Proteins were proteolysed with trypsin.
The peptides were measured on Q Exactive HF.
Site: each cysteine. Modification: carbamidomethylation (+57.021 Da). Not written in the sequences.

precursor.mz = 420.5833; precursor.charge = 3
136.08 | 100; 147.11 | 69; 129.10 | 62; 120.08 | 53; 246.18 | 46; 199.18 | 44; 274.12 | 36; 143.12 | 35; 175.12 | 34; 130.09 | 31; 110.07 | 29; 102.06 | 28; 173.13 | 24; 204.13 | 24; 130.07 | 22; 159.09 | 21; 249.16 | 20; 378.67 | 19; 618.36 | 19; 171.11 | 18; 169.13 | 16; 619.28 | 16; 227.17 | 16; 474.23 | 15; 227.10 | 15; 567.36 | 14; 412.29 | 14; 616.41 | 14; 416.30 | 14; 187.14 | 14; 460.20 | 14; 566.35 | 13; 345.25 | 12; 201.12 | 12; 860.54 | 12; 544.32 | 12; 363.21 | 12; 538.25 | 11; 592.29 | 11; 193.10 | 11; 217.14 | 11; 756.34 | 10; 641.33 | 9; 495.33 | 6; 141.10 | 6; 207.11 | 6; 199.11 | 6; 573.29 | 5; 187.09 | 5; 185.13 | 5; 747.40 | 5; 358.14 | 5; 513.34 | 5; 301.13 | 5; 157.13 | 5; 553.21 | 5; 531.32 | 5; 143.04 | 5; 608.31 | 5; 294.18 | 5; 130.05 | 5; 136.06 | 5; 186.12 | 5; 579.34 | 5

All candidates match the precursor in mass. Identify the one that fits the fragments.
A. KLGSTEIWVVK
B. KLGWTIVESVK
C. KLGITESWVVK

C. b and y ions that find a matching peak: 5 for A, 2 for B and 9 for C.

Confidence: 0.99
Assigned peaks: 147.11 y1, 129.10 y1-H2O, 246.18 y2, 130.09 y1-NH3, 102.06 imm(E), 173.13 y3²⁺, 159.09 imm(W), 618.36 y5, 412.29 b4, 345.25 y3, 495.33 b5-H2O, 141.10 b3-H2O²⁺, 747.40 y6, 513.34 b5, 531.32 y4